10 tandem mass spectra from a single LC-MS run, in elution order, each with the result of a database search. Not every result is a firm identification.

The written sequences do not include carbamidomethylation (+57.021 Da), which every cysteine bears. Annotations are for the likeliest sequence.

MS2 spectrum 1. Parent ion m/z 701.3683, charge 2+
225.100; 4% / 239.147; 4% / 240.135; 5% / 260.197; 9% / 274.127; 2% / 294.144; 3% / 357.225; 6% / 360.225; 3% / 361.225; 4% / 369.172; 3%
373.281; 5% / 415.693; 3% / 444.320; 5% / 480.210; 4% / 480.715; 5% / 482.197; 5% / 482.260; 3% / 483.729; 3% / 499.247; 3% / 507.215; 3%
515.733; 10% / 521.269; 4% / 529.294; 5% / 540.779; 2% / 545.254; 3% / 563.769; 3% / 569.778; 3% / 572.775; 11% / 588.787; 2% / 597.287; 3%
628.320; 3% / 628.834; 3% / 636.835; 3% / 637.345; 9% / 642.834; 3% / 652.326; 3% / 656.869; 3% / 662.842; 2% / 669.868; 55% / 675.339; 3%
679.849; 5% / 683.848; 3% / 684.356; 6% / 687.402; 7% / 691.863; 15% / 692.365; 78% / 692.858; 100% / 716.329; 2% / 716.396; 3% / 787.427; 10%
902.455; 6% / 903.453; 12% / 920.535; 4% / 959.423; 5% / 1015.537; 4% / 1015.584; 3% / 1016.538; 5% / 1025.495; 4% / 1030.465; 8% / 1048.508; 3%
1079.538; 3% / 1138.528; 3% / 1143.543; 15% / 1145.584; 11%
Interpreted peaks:
239.147 b2-H2O
240.135 b2-NH3
360.225 y3
369.172 b3-NH3
482.260 b4-NH3
521.269 b9 2+
569.778 b10-NH3 2+
597.287 b5-NH3
628.320 y11-NH3 2+
636.835 y11 2+
691.863 parent-H2O 2+
692.365 parent-NH3 2+
716.396 y6
787.427 y7
902.455 y8
903.453 y8 isotope
1015.537 y9
1016.538 y9 isotope
1138.528 b10-NH3
Top hit: QKEIDANELNVK with an M+1 precursor
Conf.: favoured, 80%

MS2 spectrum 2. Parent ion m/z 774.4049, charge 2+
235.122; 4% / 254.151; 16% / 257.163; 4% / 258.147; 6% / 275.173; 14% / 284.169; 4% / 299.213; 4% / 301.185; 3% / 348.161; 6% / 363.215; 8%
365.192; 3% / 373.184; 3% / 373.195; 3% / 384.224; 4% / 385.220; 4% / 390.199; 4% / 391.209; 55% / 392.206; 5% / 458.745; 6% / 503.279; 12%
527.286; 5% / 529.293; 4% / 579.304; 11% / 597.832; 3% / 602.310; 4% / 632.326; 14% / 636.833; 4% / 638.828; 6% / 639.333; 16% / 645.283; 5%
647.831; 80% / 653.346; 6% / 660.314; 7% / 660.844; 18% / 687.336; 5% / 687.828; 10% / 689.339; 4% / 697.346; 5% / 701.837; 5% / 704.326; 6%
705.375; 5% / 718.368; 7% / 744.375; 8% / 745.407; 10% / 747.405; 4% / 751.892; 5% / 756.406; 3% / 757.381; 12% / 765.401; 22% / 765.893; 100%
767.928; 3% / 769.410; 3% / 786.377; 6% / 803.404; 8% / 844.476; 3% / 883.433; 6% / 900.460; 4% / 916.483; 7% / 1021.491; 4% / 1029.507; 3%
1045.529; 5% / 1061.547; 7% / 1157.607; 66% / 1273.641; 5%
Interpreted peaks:
254.151 b2
257.163 y2-H2O
258.147 y2-NH3
275.173 y2
363.215 a3
373.195 b3-H2O
390.199 y3
391.209 b3
458.745 b8 2+
503.279 y4
579.304 y10 2+
632.326 y5
638.828 y11-H2O 2+
639.333 y11-NH3 2+
647.831 y11 2+
704.326 b6
745.407 y6
765.401 parent-H2O 2+
765.893 parent-NH3 2+
786.377 b7-NH3
803.404 b7
844.476 y7
916.483 b8
1045.529 b9
1157.607 y10
1273.641 b11
Top hit: (+26.02)-INHPSEVLELDQK
Conf.: favoured, 70%

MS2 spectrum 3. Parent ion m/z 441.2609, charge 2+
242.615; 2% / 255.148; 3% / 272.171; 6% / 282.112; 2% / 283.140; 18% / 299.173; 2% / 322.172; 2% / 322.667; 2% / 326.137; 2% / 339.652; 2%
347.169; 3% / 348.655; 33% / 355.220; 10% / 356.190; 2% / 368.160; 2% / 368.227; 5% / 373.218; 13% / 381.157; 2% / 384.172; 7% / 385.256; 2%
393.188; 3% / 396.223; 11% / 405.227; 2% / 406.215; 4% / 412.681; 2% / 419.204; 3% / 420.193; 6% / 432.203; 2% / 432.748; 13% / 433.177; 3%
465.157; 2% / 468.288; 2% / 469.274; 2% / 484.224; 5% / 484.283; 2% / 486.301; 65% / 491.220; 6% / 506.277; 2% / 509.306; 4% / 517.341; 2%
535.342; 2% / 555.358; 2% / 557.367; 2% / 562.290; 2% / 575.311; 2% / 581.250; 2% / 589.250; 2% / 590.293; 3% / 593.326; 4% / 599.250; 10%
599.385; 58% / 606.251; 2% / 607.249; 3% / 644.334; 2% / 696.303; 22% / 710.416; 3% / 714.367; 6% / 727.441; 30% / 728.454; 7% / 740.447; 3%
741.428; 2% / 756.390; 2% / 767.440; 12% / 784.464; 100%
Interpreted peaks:
272.171 y2
283.140 b3
299.173 GQI internal
355.220 y6-H2O 2+
356.190 y3-NH3
368.227 a4
373.218 y3
396.223 b4
432.748 parent-NH3 2+
468.288 y4-H2O
469.274 y4-NH3
486.301 y4
509.306 b5
593.326 b6-NH3
599.385 y5
710.416 y6-NH3
727.441 y6
767.440 y7-NH3
784.464 y7
Top hit: PGQIITPR
Conf.: secure, 99%
Mods: none
Precursor mass error: -6.6 ppm
Source protein: DNA-directed RNA polymerase subunit beta' (rpoC, A0A444W0W1)

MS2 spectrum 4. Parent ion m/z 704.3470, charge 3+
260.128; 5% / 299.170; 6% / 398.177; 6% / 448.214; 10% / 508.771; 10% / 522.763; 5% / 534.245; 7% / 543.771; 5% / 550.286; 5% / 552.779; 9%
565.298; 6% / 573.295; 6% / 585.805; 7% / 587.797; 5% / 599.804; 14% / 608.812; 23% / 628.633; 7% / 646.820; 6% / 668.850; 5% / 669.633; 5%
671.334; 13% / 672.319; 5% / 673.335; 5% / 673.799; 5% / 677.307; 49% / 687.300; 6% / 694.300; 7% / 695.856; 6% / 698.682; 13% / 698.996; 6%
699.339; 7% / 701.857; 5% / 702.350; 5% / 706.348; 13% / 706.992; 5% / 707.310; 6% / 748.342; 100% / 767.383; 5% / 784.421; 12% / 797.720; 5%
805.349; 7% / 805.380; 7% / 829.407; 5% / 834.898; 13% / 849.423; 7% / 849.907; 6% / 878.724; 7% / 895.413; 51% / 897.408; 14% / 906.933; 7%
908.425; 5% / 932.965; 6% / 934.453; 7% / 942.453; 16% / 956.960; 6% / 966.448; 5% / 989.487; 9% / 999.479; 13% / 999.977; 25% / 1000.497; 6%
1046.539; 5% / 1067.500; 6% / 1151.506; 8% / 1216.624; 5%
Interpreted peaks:
299.170 b3
448.214 y8 2+
522.763 b9 2+
534.245 y10 2+
573.295 b10 2+
599.804 b11-H2O 2+
608.812 b11 2+
628.633 y17 3+
671.334 b6
673.335 b12-H2O 2+
677.307 y6
698.682 parent-NH3 3+
748.342 y7
767.383 b7-NH3
784.421 b7
849.423 y15 2+
895.413 y8
906.933 y16 2+
942.453 y17 2+
966.448 y9
999.479 y18 2+
999.977 y18 2+ isotope
1067.500 y10
1216.624 b11
Top hit: INADEKLPYTAFAN(+0.98)SDNVK
Conf.: uncertain, 50%
Other candidates: INADEKLPYTAFANSDN(+0.98)VK, uncertain, 45%
The peaks do not settle the modification site.

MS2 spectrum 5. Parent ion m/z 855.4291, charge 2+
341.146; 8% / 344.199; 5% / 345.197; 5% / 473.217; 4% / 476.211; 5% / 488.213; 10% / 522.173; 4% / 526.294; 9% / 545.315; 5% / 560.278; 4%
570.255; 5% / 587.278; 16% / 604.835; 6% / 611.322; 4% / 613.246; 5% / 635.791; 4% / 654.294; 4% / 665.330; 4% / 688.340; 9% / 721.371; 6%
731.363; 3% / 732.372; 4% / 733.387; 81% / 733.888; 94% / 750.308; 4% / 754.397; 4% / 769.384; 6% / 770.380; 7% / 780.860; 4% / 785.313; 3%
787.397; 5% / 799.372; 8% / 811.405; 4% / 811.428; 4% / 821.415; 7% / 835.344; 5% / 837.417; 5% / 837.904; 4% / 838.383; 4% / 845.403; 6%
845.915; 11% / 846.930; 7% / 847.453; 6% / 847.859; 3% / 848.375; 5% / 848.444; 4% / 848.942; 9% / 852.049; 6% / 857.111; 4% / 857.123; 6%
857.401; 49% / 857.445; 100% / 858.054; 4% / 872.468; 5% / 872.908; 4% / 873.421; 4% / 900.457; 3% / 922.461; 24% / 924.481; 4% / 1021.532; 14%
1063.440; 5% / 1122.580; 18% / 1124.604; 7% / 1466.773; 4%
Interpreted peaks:
341.146 b3
344.199 PFV internal
473.217 NINM internal
488.213 b4
570.255 b5-NH3
587.278 b5
611.322 y11 2+
733.387 y13 2+
733.888 y13 2+ isotope
769.384 b7-H2O
770.380 b7-H2O isotope
787.397 b7
821.415 y7
845.915 parent-H2O 2+
922.461 y8
1021.532 y9
1122.580 y10
Top hit: NEPFVTVTTTNINMK with an M+1 precursor
Conf.: secure, 99%
Mods: none
Source protein: N-acetyl-gamma-glutamyl-phosphate reductase (argC, A0AAC9D5R4)

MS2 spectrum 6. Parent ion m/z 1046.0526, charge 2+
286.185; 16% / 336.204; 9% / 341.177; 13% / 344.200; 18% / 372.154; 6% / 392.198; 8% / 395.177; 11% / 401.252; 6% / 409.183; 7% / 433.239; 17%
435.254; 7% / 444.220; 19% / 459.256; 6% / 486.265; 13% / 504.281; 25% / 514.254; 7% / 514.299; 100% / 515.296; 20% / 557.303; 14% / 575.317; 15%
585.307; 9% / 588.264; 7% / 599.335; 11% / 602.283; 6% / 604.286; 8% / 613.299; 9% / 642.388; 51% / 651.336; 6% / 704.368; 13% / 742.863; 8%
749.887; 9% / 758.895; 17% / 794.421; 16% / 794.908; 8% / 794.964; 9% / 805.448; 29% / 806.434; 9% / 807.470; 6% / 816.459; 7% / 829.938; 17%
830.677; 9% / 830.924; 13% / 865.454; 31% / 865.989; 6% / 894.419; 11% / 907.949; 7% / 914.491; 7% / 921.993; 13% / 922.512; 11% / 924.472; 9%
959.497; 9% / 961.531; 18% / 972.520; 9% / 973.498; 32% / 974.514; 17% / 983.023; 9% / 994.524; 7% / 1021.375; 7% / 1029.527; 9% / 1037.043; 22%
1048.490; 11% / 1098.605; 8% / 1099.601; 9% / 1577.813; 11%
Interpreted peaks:
344.200 b3-H2O
409.183 GN(+0.98)VH internal
433.239 b4
486.265 b5-H2O
504.281 b5
514.299 y5
557.303 b6-H2O
575.317 b6
599.335 y11 2+
642.388 y6
704.368 b7-H2O
758.895 y14 2+
794.421 y15 2+
805.448 y7
829.938 y16 2+
865.454 y17 2+
894.419 b9
921.993 y18 2+
961.531 y9
972.520 y19 2+
1037.043 parent-H2O 2+
1098.605 y10
1099.601 y10 isotope
1577.813 b15
Top hit: FTIAAAFGN(+0.98)VHGVYKPGNVK
Conf.: secure, 98%
Mods: deamidation on N9
Precursor mass error: -2.0 ppm

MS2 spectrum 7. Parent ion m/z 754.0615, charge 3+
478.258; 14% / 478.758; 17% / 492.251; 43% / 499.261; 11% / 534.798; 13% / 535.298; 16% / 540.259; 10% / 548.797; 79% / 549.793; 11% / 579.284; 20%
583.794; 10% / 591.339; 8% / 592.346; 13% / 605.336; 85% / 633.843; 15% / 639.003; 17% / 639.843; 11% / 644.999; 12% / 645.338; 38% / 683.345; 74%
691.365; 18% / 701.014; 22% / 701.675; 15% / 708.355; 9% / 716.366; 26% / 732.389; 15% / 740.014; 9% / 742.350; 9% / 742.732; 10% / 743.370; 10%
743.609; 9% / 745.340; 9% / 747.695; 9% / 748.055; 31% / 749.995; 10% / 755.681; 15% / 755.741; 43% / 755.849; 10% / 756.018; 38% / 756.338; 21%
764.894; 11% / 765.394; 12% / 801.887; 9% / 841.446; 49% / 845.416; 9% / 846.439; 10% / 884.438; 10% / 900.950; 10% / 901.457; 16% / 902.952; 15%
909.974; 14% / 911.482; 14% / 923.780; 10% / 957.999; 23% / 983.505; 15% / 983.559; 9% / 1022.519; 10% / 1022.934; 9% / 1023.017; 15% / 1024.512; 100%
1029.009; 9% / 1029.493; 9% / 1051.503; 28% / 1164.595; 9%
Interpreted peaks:
492.251 b9 2+
548.797 b10 2+
579.284 b5
605.336 b11 2+
633.843 b12 2+
683.345 y19 3+
691.365 b13 2+
716.366 y20 3+
732.389 y7
748.055 parent-H2O 3+
764.894 b14 2+
765.394 b14 2+ isotope
841.446 y16 2+
846.439 b8
900.950 b17 2+
901.457 y17-NH3 2+
909.974 y17 2+
983.505 b9
1024.512 y19 2+
1051.503 y10
1164.595 y11
Top hit: LVNN(+0.98)HPGLHLIGDFSNAIEAK
Conf.: uncertain, 55%
Other candidates: LVN(+0.98)NHPGLHLIGDFSNAIEAK, uncertain, 45%
The peaks do not settle the modification site.
Source protein: LytTR family two component transcriptional regulator (yehT_6, A0A1G5GVA4)

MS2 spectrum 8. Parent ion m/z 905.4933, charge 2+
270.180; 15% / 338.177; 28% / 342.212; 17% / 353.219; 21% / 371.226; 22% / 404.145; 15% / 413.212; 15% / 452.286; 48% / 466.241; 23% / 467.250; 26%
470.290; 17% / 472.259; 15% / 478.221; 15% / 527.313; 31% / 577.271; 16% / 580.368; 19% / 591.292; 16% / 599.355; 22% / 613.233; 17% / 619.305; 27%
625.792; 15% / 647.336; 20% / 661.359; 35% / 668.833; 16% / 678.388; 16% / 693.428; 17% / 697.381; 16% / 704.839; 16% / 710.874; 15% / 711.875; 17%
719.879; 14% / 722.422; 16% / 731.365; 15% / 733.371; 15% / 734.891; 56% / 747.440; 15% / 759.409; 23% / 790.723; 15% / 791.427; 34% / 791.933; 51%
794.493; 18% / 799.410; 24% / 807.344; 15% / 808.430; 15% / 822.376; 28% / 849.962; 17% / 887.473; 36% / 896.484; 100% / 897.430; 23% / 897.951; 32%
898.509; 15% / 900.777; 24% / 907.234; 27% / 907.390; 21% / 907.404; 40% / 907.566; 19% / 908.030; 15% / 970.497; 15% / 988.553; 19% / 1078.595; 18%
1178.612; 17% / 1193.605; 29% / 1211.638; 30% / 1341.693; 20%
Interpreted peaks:
270.180 b3
338.177 y2
353.219 b4-H2O
371.226 b4
452.286 b5-H2O
466.241 y3
470.290 b5
527.313 b6
661.359 y5-NH3
678.388 y5
693.428 b8-H2O
710.874 y12-H2O 2+
719.879 y12 2+
896.484 parent-NH3 2+
970.497 y7
1193.605 y9-H2O
1211.638 y9
Top hit: VIGTVGALQYEVIQYR with an M+1 precursor
Conf.: secure, 98%
Mods: none

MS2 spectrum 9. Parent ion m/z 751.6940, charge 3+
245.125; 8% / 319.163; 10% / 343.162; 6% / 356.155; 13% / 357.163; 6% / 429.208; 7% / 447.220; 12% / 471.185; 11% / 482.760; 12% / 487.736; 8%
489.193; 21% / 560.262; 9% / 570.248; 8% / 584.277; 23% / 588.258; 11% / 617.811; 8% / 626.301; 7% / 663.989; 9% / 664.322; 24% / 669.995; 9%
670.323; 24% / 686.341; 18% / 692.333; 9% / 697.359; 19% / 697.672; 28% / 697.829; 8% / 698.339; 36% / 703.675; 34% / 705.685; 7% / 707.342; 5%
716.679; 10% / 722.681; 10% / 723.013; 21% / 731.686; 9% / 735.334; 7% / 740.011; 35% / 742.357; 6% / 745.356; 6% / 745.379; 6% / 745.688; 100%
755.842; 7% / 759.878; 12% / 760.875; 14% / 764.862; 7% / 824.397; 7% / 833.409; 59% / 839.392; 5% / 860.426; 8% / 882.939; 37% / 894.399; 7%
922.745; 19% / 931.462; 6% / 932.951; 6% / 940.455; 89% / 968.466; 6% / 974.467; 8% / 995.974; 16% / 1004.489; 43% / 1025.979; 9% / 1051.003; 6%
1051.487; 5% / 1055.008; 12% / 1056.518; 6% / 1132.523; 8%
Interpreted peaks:
319.163 y3
343.162 QDV internal
356.155 b4-H2O
429.208 y4-H2O
447.220 y4
471.185 b5-H2O
487.736 y8 2+
489.193 b5
560.262 a6
570.248 b6-H2O
584.277 y5
588.258 b6
617.811 y10 2+
669.995 y16 3+
686.341 y11 2+
697.359 y6
703.675 y17 3+
722.681 y18 3+
723.013 y18 3+ isotope
735.334 b7
745.688 parent-H2O 3+
759.878 y12 2+
833.409 y13 2+
860.426 y7
882.939 y14 2+
931.462 y15-H2O 2+
940.455 y15 2+
974.467 y8
995.974 y16-NH3 2+
1004.489 y16 2+
1055.008 y17 2+
1132.523 b10
Top hit: SGTQDVFFHIFNYLHQN(+0.98)GK
Conf.: probable, 90%
Mods: deamidation on N17
Precursor mass error: -2.2 ppm
Source protein: Chromosomal replication initiator protein DnaA (dnaA, A0A1G5I4A6)

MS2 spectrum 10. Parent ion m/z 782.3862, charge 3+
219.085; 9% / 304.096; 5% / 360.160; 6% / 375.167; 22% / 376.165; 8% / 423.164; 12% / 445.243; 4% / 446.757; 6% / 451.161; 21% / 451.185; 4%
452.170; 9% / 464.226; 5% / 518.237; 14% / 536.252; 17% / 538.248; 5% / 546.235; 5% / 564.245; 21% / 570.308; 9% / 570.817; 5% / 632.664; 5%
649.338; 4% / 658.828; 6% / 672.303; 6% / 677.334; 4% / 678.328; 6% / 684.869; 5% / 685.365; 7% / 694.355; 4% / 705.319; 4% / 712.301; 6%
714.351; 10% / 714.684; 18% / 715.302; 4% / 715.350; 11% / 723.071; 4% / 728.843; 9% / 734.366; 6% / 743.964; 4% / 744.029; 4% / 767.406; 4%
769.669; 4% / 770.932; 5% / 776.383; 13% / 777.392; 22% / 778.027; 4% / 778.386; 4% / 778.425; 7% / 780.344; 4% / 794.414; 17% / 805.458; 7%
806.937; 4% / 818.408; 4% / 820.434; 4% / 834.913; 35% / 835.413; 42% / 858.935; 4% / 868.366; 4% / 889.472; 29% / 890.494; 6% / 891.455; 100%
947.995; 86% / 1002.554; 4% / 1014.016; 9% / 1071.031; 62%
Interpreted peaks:
360.160 N(+0.98)MI internal
445.243 y8 2+
451.161 b4
536.252 a5
546.235 b5-H2O
564.245 b5
570.308 y10 2+
649.338 a6
672.303 b12 2+
677.334 b6
714.351 y19 3+
714.684 y19 3+ isotope
728.843 b13 2+
776.383 parent-H2O 3+
777.392 y14 2+
834.913 y15 2+
835.413 y15 2+ isotope
889.472 y8
891.455 y16 2+
947.995 y17 2+
1002.554 y9
1071.031 y19 2+
Top hit: GFN(+0.98)MIIDGELDHLPEAAFNLK
Conf.: probable, 85%
Mods: deamidation on N3
Precursor mass error: -1.8 ppm

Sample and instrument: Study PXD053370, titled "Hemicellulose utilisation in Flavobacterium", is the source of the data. Organism: Flavobacterium sp. F52. The protease here was trypsin. Spectra were acquired on Orbitrap Fusion.